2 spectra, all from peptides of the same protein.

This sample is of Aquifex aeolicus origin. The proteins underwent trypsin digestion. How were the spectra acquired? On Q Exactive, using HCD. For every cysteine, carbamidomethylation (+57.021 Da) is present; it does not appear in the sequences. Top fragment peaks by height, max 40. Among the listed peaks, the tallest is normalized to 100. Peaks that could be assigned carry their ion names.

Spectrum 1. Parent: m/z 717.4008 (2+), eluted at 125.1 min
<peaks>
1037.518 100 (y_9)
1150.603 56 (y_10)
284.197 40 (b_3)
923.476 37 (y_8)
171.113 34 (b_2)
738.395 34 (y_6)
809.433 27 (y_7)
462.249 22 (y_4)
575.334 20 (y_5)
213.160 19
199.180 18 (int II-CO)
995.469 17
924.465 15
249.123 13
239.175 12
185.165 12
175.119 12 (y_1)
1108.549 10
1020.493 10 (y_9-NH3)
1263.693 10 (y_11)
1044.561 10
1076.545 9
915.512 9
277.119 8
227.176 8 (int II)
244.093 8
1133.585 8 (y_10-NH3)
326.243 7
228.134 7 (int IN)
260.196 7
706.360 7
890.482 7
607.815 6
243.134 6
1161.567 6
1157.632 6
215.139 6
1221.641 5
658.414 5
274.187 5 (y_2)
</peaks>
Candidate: VAIINNAYLGMVR (0.99)
Probable co-eluting peptide: EFLEEQGDLILK/2 at m/z 717.38, with y_2 260.20, b_2 277.12, y_6 658.41, y_8 915.51, y_9 1044.56, y_10 1157.63

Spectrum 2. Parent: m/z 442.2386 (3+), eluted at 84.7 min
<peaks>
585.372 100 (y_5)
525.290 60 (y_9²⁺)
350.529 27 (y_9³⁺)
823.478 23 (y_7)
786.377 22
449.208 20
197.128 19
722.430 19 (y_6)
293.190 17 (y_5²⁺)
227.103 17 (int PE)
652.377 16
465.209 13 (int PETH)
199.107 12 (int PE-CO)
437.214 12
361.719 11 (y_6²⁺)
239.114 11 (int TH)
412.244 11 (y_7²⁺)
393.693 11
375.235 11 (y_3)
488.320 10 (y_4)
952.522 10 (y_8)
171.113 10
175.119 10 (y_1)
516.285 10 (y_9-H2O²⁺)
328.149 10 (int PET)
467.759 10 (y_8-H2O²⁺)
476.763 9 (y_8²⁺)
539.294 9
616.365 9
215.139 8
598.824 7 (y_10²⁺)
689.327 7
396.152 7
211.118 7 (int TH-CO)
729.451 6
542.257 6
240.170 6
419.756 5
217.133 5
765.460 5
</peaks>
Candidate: GAFPETHPLSLR (0.99)

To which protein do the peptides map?
Acetolactate synthase (ilvB, O66759).

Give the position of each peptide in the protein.
GAFPETHPLSLR (247-258), VAIINNAYLGMVR (473-485).

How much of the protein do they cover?
4% coverage, from 25 of 585 residues.